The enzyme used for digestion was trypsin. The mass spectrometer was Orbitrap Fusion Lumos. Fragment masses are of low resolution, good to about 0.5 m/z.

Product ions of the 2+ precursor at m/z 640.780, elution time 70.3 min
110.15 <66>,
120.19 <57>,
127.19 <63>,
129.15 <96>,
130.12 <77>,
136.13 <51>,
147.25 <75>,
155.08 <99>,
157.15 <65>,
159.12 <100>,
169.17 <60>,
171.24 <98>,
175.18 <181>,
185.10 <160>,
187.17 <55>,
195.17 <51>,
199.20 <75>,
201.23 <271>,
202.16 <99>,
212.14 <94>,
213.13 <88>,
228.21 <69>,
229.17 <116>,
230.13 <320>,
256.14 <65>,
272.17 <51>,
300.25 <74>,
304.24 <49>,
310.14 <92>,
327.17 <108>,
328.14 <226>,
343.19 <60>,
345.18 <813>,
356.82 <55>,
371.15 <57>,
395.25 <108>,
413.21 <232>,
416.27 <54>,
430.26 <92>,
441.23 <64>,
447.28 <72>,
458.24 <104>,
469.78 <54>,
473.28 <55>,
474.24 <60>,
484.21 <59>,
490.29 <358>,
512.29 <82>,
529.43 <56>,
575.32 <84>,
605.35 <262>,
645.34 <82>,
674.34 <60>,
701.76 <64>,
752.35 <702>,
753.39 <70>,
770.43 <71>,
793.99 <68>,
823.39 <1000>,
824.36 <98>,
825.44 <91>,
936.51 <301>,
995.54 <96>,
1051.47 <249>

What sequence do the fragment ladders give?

For precursor m/z 640.780 and charge 2+: neutral mass 1279.545 Da.

y-ion ladder, read starting at the C-terminus, from H2O plus a proton (19.018):
y1 175.18: +156.16 = R
y2 304.24: +129.06 = E
y3 490.29: +186.05 = W
y4 605.35: +115.06 = D
y5 752.35: +147.00 = F
y6 823.39: +71.04 = A
y7 936.51: +113.12 = L/I
y8 1051.47: +114.96 = D
MH+ minus the last y ion: 229.08 = tentatively D + N, or K/Q + T, order unknown

b ladder, starting at 1.007 for a proton, read from the N-terminus:
b2 230.13: +229.12 = tentatively D + N, or K/Q + T, order unknown
b3 345.18: +115.05 = D
b4 458.24: +113.06 = L/I

Result: {229.12}DLAFDWER, incomplete where a mass is shown. L stands for leucine or isoleucine, which have the same mass.

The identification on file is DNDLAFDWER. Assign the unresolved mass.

- DN: calculated 229.070, observed 229.12
Calculated mass 1279.547 Da; observed 1279.545 Da.

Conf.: very high
Explained peaks: 120.19 (immonium F) | 157.15 (y1-H2O) | 159.12 (immonium W) | 175.18 (y1) | 212.14 (b2-H2O) | 230.13 (b2) | 304.24 (y2) | 327.17 (b3-H2O) | 328.14 (b3-NH3) | 345.18 (b3) | 430.26 (a4) | 441.23 (b4-NH3) | 458.24 (b4) | 473.28 (y3-NH3) | 490.29 (y3) | 512.29 (b5-NH3) | 605.35 (y4) | 752.35 (y5) | 753.39 (y5 isotope) | 823.39 (y6) | 824.36 (y6 isotope) | 936.51 (y7) | 1051.47 (y8)